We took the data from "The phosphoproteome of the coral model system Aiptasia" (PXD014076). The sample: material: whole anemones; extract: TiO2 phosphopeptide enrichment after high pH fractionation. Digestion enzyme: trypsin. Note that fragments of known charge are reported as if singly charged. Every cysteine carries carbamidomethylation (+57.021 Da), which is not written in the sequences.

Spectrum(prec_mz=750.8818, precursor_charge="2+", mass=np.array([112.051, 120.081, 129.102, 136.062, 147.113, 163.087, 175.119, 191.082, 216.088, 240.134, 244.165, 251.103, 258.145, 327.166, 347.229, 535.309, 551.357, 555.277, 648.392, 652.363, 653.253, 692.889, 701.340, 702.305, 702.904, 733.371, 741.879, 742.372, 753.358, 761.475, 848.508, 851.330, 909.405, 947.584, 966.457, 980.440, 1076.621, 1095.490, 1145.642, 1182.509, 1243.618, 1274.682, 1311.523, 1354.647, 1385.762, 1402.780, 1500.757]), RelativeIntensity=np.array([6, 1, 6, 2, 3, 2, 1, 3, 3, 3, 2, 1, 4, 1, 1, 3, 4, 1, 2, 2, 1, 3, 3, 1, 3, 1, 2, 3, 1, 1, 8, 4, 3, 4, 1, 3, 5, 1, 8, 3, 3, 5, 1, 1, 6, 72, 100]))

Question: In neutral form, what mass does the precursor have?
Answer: 1499.749 Da, where the mass equals 2 times (m/z − 1.00728).

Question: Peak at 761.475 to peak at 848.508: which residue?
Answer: The spacing comes out at 87.033. That corresponds to serine (S), residue mass 87.032.

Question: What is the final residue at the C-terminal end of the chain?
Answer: Lysine, i.e. K.

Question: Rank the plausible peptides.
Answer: KES(+79.97)EVSLLSTSIK (confidence 0.99)

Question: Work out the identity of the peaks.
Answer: 147.113 = y1 | 347.229 = y3 | 535.309 = y5 | 648.392 = y6 | 761.475 = y7 | 848.508 = y8 | 947.584 = y9 | 1076.621 = y10 | 1243.618 = y11 | 258.145 = b2 | 653.253 = b5 | 966.457 = b8 | 1354.647 = b12 | 129.102 = y1-H2O | 1145.642 = y11-H3PO4 | 1274.682 = y12-H3PO4 | 240.134 = b2-H2O | 327.166 = b3-H3PO4 | 555.277 = b5-H3PO4 | 741.879 = precursor-H2O++ | 742.372 = precursor-NH3++ | 1500.757 = precursor